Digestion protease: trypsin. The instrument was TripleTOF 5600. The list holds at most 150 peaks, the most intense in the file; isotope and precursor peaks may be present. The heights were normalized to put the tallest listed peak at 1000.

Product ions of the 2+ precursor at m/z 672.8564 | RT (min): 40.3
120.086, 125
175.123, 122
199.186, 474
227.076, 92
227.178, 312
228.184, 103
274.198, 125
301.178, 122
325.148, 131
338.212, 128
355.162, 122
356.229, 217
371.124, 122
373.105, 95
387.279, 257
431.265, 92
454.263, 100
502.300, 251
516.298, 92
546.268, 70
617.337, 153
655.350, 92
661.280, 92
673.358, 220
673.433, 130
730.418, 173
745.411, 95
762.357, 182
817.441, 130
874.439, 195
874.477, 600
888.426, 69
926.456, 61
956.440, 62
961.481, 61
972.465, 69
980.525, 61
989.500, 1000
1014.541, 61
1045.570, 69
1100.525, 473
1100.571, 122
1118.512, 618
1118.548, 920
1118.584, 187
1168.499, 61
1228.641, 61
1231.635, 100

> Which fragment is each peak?
989.50 y9, 1118.55 y10, 874.48 y8, 199.19 a2, 1100.53 y10-H2O, 227.18 b2, 387.28 y3, 502.30 y4, 356.23 b3, 730.42 y6, 617.34 y5, 817.44 y7, 338.21 b3-H2O, 274.20 y2, 175.12 y1, 228.18 b2+i, 1231.64 y11, 972.47 y9-NH3

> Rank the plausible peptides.
LIEDGSLDDLVR
Estimated confidence: almost certain

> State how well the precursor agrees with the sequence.
Calculation gives m/z 672.8539, hence an error of +3.7 ppm.